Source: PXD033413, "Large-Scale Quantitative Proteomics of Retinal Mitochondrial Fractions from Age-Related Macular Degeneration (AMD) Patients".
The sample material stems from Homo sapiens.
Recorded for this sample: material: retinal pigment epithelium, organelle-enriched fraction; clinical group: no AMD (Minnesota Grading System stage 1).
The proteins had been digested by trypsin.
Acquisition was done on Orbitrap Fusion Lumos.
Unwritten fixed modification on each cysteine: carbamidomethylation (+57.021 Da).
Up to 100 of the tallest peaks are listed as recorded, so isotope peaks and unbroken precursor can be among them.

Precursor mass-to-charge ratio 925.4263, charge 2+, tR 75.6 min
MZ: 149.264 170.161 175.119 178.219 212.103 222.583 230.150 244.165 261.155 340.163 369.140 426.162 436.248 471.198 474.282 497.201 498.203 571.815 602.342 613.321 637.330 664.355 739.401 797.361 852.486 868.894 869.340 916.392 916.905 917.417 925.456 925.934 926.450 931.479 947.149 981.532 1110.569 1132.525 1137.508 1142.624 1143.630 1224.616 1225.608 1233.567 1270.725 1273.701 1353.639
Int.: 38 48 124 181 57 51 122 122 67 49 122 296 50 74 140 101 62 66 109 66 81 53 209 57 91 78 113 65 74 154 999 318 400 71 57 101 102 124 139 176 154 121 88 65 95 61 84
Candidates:
1) (pyro)-QEQGAENEELHQLWR (prob. 99%)
Modifications: cyclisation to pyroglutamate on the N-terminus
Molecular formula: C79H116N24O28
Calculated mass: 1848.8391 Da
Precursor mass error: -0.6 ppm
Share of listed intensity explained: 29%
Backbone bonds with an ion: 11 of 14
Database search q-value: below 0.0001
Species: Homo sapiens
Measured neutral mass: 1848.838 Da
Order taken from the database: Q1-Q3, L13-W14
Identified fragments: {"175.119": "y1", "369.140": "b3", "426.162": "b4", "474.282": "y3", "497.201": "b5", "498.203": "b5 M+1", "602.342": "y4", "739.401": "y5", "852.486": "y6", "869.340": "b8", "916.905": "p-NH3(2+)", "981.532": "y7", "1110.569": "y8", "1224.616": "y9"}